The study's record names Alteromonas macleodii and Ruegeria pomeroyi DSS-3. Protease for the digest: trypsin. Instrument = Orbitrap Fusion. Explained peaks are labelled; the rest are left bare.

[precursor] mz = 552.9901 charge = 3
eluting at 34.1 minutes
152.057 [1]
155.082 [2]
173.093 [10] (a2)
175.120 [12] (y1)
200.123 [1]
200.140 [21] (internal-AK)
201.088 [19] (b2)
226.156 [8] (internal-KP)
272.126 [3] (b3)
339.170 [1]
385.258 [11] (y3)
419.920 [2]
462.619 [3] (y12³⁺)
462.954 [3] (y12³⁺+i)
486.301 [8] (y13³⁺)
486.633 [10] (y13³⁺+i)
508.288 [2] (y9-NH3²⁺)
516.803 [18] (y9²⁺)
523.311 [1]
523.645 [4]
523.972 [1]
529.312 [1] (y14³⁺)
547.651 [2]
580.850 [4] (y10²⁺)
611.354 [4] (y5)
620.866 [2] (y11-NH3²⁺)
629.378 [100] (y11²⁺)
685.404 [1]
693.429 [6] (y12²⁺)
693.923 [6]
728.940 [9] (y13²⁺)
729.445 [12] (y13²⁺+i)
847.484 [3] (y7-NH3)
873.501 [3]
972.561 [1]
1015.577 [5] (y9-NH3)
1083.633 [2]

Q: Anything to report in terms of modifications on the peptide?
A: No, none to report.

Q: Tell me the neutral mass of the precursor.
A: Using (m/z − 1.00728) × 3, the mass is 1655.948 Da.

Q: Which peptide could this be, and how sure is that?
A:
- AEAKPKPAPRPEPLR (prob. 99%)